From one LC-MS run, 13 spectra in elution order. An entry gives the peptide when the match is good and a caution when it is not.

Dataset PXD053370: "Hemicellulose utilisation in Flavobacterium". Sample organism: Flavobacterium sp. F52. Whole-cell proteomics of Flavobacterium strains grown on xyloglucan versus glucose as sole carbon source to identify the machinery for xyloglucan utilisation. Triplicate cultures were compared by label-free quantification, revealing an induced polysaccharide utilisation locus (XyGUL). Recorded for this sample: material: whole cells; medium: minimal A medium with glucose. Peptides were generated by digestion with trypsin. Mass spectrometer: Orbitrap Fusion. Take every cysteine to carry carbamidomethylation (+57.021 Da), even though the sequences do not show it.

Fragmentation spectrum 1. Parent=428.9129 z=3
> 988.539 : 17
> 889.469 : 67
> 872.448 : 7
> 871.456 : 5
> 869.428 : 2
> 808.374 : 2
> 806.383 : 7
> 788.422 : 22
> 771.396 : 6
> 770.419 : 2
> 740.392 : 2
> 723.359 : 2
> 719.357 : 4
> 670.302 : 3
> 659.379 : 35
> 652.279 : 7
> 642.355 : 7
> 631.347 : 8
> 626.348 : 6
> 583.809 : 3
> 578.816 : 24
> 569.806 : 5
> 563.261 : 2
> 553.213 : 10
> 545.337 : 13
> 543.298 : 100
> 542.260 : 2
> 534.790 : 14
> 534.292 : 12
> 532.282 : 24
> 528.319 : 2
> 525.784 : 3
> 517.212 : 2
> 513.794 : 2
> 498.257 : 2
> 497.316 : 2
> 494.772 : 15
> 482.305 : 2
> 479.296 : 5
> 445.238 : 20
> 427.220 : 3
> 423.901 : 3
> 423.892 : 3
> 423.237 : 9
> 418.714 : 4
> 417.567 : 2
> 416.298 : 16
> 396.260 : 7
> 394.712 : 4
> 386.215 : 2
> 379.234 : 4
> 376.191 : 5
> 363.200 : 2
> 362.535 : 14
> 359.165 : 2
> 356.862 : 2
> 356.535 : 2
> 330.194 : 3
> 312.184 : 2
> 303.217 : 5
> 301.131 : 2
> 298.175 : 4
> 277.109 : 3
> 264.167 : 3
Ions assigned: 264.167 (y(4)-18^2) | 298.175 (internal PLS) | 303.217 (y(2)) | 330.194 (y(5)^2) | 362.535 (y(9)^3) | 386.215 (y(10)^3) | 394.712 (y(6)^2) | 416.298 (y(3)) | 423.237 (p-17^3) | 427.220 (internal PLSE) | 479.296 (b(5)-18) | 494.772 (y(8)^2) | 534.292 (y(9)-18^2) | 534.790 (y(9)-17^2) | 543.298 (y(9)^2) | 545.337 (y(4)) | 569.806 (y(10)-18^2) | 578.816 (y(10)^2) | 626.348 (b(6)) | 642.355 (y(5)-17) | 659.379 (y(5)) | 670.302 (internal PLSENE) | 723.359 (b(7)-17) | 740.392 (b(7)) | 770.419 (y(6)-18) | 771.396 (y(6)-17) | 788.422 (y(6)) | 869.428 (b(8)) | 988.539 (y(8))
ID: KAPLSENELKR (0.99)
Explained intensity: 61%
Looks chimeric with: YHHDVVGVNSR (3+, m/z 428.21): 376.191 (y(3)) | 532.282 (y(5)) | 553.213 (b(4)) | 631.347 (y(6)) | 652.279 (b(5)) | 808.374 (b(7))

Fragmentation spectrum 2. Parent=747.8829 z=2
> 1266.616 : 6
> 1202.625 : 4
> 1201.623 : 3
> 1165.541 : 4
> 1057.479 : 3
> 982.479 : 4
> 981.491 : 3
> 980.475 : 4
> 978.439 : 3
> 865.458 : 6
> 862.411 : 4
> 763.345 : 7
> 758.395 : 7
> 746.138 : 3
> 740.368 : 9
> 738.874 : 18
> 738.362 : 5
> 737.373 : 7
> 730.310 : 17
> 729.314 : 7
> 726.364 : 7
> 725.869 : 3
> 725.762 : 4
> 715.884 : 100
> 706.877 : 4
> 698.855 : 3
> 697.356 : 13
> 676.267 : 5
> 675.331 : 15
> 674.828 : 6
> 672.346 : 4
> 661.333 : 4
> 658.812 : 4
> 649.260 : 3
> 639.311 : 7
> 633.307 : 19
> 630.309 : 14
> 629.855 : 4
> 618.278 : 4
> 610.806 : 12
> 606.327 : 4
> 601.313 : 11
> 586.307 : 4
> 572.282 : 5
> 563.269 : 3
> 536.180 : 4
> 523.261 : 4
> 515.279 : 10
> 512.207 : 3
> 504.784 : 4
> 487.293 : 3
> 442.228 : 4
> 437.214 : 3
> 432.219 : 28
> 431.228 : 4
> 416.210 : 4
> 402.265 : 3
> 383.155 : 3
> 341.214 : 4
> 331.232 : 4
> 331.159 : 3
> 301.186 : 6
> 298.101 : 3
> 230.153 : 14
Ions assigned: 230.153 (b(2)) | 301.186 (b(3)) | 331.232 (y(3)) | 402.265 (y(4)) | 416.210 (b(4)) | 515.279 (b(5)) | 601.313 (y(12)-64^2) | 606.327 (y(6)) | 630.309 (b(6)) | 633.307 (y(12)^2) | 639.311 (b(12)^2) | 674.828 (b(13)^2) | 697.356 (y(13)^2) | 715.884 (p-64^2) | 737.373 (y(7)) | 738.874 (p-18^2) | 758.395 (b(7)) | 865.458 (y(8)) | 980.475 (y(9)) | 1201.623 (y(12)-64) | 1202.625 (y(12)-64 isotope)
ID: TKADVDKMGM[Oxidation]ALAK (0.95); or TKADVDKM[Oxidation]GMALAK (0.05)
Positional isomers that this scan does not fully resolve.
Explained intensity: 53%

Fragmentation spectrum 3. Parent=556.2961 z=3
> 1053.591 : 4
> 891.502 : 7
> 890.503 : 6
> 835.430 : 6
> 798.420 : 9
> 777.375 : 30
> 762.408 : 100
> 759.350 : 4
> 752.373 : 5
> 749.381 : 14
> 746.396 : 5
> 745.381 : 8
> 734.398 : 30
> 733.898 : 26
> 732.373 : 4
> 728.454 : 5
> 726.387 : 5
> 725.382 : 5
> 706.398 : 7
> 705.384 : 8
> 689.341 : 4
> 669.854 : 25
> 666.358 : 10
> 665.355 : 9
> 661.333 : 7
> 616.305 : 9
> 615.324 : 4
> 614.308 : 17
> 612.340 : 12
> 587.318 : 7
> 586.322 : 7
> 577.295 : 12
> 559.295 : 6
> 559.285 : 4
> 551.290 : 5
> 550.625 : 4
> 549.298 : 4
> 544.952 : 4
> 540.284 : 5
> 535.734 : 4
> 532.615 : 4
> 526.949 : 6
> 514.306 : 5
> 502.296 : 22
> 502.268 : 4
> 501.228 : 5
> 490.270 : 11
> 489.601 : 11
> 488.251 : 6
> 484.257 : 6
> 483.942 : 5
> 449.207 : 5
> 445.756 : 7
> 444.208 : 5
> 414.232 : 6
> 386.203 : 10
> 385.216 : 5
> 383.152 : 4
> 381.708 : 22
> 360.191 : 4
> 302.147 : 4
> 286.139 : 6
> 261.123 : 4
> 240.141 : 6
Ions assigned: 261.123 (internal PY) | 286.139 (internal DGL) | 360.191 (internal PYV) | 381.708 (y(6)^2) | 385.216 (y(3)-18) | 386.203 (y(3)-17) | 414.232 (internal KDGL) | 444.208 (b(4)) | 445.756 (y(7)^2) | 488.251 (internal PYVQ) | 489.601 (y(12)^3) | 501.228 (b(5)) | 502.296 (y(4)) | 532.615 (y(13)^3) | 550.625 (p-17^3) | 612.340 (y(10)^2) | 614.308 (b(6)) | 616.305 (internal PYVQQ) | 661.333 (y(11)-17^2) | 665.355 (y(5)) | 669.854 (y(11)^2) | 725.382 (y(12)-17^2) | 733.898 (y(12)^2) | 734.398 (y(12)^2 isotope) | 745.381 (y(6)-17) | 749.381 (a(7)) | 752.373 (b(13)-17^2) | 762.408 (y(6)) | 777.375 (b(7)) | 798.420 (y(13)^2) | 890.503 (y(7)) | 891.502 (y(7) isotope)
ID: AEKDGLYKPYVQQK (0.99)
Explained intensity: 71%

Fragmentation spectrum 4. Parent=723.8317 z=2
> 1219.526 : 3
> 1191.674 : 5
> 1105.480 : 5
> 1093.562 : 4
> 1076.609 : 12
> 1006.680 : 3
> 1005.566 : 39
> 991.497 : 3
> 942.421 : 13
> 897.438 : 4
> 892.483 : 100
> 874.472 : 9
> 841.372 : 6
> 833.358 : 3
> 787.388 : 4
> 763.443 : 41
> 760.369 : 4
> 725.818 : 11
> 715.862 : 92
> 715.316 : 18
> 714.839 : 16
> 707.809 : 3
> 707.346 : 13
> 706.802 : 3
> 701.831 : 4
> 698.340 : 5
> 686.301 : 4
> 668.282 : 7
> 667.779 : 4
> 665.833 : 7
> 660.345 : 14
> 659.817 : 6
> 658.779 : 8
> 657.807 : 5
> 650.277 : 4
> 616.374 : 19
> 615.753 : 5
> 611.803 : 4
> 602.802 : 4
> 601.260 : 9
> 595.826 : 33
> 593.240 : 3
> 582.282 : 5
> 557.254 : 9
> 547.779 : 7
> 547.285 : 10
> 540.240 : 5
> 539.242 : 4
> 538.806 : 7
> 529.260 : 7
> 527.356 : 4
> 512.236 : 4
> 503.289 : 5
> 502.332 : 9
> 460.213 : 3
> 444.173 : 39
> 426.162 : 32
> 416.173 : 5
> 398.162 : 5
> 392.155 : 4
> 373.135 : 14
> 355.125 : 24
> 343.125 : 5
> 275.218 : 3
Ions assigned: 601.260 (y(10)-18^2) | 658.779 (y(11)-17^2) | 715.316 (p-17^2) | 841.372 (y(7)) | 942.421 (y(8)) | 1105.480 (y(9)) | 1219.526 (y(10))
ID: INNYTTM[Oxidation]ESMVK (0.80); or INNYTTMESM[Oxidation]VK (0.10)
Positional isomers that this scan does not fully resolve.

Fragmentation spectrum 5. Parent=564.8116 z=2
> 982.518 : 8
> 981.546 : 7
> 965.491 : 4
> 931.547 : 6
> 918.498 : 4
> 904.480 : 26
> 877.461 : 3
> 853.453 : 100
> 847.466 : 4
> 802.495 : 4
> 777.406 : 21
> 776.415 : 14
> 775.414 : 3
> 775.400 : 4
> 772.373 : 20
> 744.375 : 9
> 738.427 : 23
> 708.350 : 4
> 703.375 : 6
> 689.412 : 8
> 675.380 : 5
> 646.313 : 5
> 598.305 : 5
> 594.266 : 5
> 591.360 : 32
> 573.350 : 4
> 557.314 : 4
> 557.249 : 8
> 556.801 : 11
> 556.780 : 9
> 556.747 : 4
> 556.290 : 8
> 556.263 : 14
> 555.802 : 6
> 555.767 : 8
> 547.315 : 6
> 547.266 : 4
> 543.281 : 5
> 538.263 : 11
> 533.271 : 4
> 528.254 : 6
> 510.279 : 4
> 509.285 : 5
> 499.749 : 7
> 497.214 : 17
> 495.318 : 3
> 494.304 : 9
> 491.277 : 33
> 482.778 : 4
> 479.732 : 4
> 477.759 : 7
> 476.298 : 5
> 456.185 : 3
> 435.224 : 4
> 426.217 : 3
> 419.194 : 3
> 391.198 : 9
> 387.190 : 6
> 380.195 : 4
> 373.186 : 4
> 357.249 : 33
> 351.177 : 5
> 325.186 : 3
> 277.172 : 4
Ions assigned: 357.249 (y(3)) | 373.186 (b(3)-18) | 391.198 (b(3)) | 426.217 (b(7)-18^2) | 476.298 (y(4)-18) | 491.277 (y(8)^2) | 494.304 (y(4)) | 497.214 (internal DFPH) | 538.263 (b(4)) | 555.802 (p-18^2) | 591.360 (y(5)) | 738.427 (y(6)) | 744.375 (a(6)) | 772.373 (b(6)) | 853.453 (y(7)) | 965.491 (b(8)-17) | 981.546 (y(8)) | 982.518 (b(8))
ID: FKDFPHPLK (0.99)
Explained intensity: 53%

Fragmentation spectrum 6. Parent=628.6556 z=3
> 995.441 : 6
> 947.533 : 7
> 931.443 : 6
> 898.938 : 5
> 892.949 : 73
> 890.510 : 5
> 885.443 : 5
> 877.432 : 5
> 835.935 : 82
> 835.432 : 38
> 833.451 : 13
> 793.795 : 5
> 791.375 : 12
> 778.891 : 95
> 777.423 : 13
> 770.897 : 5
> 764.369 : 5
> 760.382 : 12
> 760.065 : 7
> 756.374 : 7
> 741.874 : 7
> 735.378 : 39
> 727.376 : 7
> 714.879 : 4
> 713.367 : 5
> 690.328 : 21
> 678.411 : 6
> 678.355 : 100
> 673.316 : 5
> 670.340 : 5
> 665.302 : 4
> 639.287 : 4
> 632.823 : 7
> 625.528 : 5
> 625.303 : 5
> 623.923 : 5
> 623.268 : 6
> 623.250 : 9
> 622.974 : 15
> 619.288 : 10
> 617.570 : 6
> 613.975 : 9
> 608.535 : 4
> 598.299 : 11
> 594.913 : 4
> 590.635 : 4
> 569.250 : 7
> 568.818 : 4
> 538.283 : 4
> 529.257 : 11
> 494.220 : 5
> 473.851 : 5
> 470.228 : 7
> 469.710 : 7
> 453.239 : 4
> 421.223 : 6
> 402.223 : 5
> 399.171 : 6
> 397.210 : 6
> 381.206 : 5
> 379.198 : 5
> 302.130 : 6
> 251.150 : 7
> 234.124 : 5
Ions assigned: 397.210 (b(4)-18) | 529.257 (b(5)) | 622.974 (p-17^3) | 678.355 (y(11)^2) | 735.378 (y(12)^2) | 778.891 (y(13)^2) | 835.432 (y(14)^2) | 892.949 (y(15)^2)
ID: VDISNPPSRNELTQWK (0.90)
Explained intensity: 46%
Source protein: Acyl-coenzyme A oxidase (SAMN02927916_2445, A0ABY0LRB4)

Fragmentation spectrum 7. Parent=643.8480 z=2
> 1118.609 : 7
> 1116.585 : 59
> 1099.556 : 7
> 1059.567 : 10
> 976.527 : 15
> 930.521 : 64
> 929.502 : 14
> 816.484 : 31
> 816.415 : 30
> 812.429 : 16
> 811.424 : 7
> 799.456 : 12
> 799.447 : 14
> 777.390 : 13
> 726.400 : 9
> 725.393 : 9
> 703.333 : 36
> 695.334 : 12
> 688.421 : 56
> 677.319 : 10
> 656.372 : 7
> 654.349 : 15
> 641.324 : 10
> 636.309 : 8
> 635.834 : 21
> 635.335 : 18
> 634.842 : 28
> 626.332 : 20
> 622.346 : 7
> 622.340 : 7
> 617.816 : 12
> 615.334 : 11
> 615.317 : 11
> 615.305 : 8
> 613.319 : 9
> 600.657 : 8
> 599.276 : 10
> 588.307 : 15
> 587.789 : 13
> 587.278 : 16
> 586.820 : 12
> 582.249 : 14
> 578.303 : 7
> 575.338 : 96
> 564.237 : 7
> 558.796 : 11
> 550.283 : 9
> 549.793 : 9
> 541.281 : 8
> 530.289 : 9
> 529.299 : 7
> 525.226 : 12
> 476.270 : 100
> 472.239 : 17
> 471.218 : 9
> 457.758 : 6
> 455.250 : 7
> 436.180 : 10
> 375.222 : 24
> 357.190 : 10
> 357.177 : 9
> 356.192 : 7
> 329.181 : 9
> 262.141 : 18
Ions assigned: 262.141 (y(2)) | 329.181 (a(4)) | 356.192 (internal NQL) | 357.177 (b(4)) | 375.222 (y(3)) | 471.218 (b(5)) | 476.270 (y(4)) | 530.289 (y(9)^2) | 549.793 (y(10)-18^2) | 550.283 (y(10)-17^2) | 558.796 (y(10)^2) | 575.338 (y(5)) | 582.249 (b(6)-17) | 599.276 (b(6)) | 615.334 (y(11)^2) | 634.842 (p-18^2) | 635.335 (p-17^2) | 635.834 (p-17^2 isotope) | 688.421 (y(6)) | 695.334 (b(7)-17) | 799.456 (y(7)-17) | 811.424 (b(8)) | 816.484 (y(7)) | 930.521 (y(8)) | 1059.567 (y(9)) | 1099.556 (y(10)-17) | 1116.585 (y(10))
ID: GLGENQLVTLDK (0.99)
Explained intensity: 60%
Source protein: Iron-containing alcohol dehydrogenase (NU08_1747, A0A444W0Q6)

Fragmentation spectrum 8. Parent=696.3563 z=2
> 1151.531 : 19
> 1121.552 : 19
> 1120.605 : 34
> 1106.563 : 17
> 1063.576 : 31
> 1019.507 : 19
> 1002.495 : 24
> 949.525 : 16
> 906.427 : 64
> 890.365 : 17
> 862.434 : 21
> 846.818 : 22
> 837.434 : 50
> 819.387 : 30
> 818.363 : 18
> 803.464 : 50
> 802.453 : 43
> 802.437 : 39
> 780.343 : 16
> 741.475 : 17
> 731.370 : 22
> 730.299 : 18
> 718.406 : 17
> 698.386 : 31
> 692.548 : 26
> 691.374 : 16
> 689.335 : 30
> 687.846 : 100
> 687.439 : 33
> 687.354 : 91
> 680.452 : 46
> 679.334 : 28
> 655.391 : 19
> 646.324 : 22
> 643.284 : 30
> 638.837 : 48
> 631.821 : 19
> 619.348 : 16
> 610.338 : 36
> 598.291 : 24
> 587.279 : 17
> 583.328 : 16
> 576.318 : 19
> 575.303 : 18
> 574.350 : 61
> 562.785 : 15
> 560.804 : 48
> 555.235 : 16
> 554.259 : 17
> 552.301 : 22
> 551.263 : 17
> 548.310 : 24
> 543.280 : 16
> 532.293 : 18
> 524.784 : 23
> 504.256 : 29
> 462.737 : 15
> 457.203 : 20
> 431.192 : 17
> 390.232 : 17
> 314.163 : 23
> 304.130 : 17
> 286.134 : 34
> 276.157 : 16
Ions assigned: 390.232 (y(3)) | 532.293 (y(9)^2) | 552.301 (y(10)-17^2) | 560.804 (y(10)^2) | 574.350 (y(5)) | 610.338 (y(11)^2) | 638.837 (y(12)^2) | 687.354 (p-18^2) | 687.439 (y(6)) | 687.846 (p-17^2) | 802.453 (y(7)) | 818.363 (b(8)) | 949.525 (y(8)) | 1002.495 (b(10)) | 1063.576 (y(9)) | 1120.605 (y(10))
ID: DGVGNFDIALKDK (0.99)
Explained intensity: 36%
Source protein: AsmA family protein (NU08_4071, A0A444VTI3)

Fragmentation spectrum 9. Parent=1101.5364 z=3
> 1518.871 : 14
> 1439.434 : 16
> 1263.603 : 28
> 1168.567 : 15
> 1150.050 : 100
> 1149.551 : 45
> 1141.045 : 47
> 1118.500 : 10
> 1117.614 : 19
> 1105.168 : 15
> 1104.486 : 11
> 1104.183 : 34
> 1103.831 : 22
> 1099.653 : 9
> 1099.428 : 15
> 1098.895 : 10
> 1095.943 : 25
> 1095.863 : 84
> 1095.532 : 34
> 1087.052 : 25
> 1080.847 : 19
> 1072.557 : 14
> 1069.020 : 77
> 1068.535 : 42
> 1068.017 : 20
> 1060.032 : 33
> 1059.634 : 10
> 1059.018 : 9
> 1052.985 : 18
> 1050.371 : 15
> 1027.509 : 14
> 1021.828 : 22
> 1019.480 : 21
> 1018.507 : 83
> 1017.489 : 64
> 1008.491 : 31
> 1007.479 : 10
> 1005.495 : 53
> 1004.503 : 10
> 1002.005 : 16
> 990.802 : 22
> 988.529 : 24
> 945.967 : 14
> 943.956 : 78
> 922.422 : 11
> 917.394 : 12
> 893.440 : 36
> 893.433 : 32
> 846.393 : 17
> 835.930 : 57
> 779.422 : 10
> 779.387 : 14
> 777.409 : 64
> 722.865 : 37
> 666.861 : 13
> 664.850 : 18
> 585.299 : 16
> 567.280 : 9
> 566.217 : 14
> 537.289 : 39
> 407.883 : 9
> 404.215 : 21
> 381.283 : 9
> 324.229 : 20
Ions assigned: 404.215 (y(4)) | 567.280 (y(5)) | 664.850 (b(12)^2) | 777.409 (y(7)) | 779.387 (b(14)^2) | 835.930 (b(15)^2) | 893.440 (b(16)^2) | 943.956 (b(17)^2) | 1005.495 (y(9)) | 1008.491 (b(18)-18^2) | 1017.489 (b(18)^2) | 1059.018 (b(19)-18^2) | 1068.017 (b(19)^2) | 1095.532 (p-18^3) | 1095.863 (p-17^3) | 1141.045 (b(20)-17^2) | 1149.551 (b(20)^2) | 1150.050 (b(20)^2 isotope) | 1168.567 (y(10)) | 1263.603 (b(22)^2)
ID: EILHHTDGVVVQDNLDTFTYPMPLYAEGK (0.90)
Explained intensity: 47%
Source protein: Aspartate-semialdehyde dehydrogenase (asd, A0AAC9D0H7)

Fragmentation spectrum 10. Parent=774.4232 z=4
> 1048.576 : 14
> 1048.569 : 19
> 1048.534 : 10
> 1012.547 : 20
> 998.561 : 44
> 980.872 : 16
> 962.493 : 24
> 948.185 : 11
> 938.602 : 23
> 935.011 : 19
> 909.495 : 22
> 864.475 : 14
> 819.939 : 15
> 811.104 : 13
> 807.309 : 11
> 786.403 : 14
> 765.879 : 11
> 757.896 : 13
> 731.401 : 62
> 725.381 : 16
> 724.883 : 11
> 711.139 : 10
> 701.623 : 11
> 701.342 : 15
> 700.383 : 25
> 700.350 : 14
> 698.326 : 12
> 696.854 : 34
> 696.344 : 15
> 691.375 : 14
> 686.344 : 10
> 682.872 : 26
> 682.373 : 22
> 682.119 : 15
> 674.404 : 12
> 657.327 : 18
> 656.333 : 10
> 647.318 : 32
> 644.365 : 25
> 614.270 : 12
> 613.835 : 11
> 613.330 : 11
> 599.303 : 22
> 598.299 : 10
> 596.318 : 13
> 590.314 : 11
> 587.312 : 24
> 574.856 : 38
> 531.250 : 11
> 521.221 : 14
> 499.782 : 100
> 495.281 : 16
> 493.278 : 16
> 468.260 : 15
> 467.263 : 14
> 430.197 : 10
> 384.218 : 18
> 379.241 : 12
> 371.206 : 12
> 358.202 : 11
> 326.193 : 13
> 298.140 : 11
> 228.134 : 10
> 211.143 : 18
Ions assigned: 228.134 (internal AGV) | 467.263 (b(5)) | 499.782 (y(11)^2) | 644.365 (y(7)) | 731.401 (y(8)) | 819.939 (b(17)-17^2) | 998.561 (y(11)) | 1012.547 (y(22)^2)
ID: GVVNPISVSFAGVDANKIVASAPGLSSAGKPGK (0.60)

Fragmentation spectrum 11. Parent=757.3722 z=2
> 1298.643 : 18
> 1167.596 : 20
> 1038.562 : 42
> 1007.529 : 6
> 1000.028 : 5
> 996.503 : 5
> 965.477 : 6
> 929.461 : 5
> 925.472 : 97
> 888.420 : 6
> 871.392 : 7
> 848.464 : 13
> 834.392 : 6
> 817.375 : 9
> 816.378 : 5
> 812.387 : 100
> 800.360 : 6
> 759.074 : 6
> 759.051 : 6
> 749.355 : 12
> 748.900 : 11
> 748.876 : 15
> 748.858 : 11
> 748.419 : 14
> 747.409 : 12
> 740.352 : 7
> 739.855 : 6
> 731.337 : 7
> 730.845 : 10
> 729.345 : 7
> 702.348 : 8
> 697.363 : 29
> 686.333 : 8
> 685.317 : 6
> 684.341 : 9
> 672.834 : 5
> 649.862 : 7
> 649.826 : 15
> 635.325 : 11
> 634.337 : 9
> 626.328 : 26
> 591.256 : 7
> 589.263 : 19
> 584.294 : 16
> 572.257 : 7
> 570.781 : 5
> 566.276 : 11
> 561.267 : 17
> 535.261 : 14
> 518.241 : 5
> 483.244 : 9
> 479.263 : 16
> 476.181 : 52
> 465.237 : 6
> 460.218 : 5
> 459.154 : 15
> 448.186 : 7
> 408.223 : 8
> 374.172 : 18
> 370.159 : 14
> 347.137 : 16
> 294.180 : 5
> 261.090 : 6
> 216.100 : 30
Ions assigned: 216.100 (b(2)) | 261.090 (internal ME) | 294.180 (y(2)) | 347.137 (b(3)) | 374.172 (internal MEL) | 408.223 (y(3)) | 448.186 (a(4)) | 459.154 (b(4)-17) | 476.181 (b(4)) | 479.263 (y(4)) | 561.267 (a(5)) | 584.294 (y(10)^2) | 589.263 (b(5)) | 626.328 (y(5)) | 649.826 (y(11)^2) | 684.341 (b(6)-18) | 685.317 (b(6)-17) | 697.363 (y(6)) | 702.348 (b(6)) | 748.858 (p-17^2) | 749.355 (p-17^2 isotope) | 812.387 (y(7)) | 817.375 (b(7)) | 871.392 (b(8)-17) | 888.420 (b(8)) | 925.472 (y(8)) | 1038.562 (y(9)) | 1167.596 (y(10)) | 1298.643 (y(11))
ID: SQMELLDAFANFK (0.99)
Explained intensity: 70%

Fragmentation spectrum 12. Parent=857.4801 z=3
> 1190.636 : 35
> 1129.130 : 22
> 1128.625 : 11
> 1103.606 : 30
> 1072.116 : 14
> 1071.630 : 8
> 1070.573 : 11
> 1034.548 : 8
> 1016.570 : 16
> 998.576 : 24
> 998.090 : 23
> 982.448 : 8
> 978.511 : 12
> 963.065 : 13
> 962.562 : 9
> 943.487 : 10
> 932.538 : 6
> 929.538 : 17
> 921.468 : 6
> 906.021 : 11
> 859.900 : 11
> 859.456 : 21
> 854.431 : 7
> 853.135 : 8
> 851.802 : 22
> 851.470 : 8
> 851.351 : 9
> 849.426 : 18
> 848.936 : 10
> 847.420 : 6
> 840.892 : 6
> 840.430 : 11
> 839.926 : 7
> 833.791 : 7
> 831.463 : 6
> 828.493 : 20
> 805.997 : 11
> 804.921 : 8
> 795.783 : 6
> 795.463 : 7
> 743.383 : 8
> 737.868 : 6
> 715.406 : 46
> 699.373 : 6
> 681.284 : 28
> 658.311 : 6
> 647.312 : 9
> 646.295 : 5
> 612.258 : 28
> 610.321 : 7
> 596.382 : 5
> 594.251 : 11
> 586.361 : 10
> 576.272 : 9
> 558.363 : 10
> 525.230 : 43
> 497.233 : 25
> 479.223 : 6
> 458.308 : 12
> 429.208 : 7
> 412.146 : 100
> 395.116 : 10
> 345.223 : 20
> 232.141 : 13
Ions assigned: 429.208 (b(4)) | 558.363 (y(5)) | 576.272 (b(5)) | 647.312 (b(6)) | 737.868 (b(13)^2) | 743.383 (b(7)-17) | 795.463 (y(21)^3) | 847.420 (b(8)) | 849.426 (b(15)-18^2) | 851.470 (p-18^3) | 851.802 (p-17^3) | 906.021 (y(16)^2) | 962.562 (y(17)^2) | 963.065 (y(17)^2 isotope) | 998.090 (y(18)^2) | 1071.630 (y(19)^2) | 1128.625 (y(20)^2) | 1129.130 (y(20)^2 isotope)
ID: ADKNFALSDQIRDQLIALGIQLK (0.90)
Explained intensity: 22%
Source protein: Cysteine--tRNA ligase (cysS, A0ABY0LMX5)

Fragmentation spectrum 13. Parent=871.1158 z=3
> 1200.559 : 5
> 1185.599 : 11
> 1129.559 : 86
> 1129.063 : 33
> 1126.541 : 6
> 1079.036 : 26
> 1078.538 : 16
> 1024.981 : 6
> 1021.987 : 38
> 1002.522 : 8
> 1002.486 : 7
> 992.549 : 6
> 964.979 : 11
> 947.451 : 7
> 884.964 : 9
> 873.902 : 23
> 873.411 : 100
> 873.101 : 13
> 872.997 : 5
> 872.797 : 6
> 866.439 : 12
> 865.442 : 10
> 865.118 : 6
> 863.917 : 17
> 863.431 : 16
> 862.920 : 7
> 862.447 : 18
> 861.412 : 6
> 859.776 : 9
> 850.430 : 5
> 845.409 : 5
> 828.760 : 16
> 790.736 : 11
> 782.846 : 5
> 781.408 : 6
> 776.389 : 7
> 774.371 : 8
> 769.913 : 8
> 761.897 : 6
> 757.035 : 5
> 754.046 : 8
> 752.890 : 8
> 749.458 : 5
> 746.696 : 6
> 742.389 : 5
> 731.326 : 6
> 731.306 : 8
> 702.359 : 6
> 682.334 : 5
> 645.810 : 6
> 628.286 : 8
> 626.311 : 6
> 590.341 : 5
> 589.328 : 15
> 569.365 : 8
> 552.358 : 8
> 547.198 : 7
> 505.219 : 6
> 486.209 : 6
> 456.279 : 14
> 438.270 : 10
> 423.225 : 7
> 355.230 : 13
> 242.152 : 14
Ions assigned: 242.152 (b(3)) | 355.230 (b(4)) | 438.270 (b(5)-18) | 456.279 (b(5)) | 569.365 (b(6)) | 589.328 (y(11)^2) | 749.458 (y(7)) | 769.913 (y(14)^2) | 790.736 (y(21)^3) | 865.118 (p-18^3) | 865.442 (p-17^3) | 884.964 (y(16)^2) | 964.979 (y(17)^2) | 992.549 (y(9)) | 1021.987 (y(18)^2) | 1078.538 (y(19)^2) | 1079.036 (y(19)^2 isotope) | 1129.063 (y(20)^2) | 1129.559 (y(20)^2 isotope) | 1185.599 (y(21)^2)
ID: GAIITLNCETDFVGKNEAFVTLAK (0.90)
Explained intensity: 44%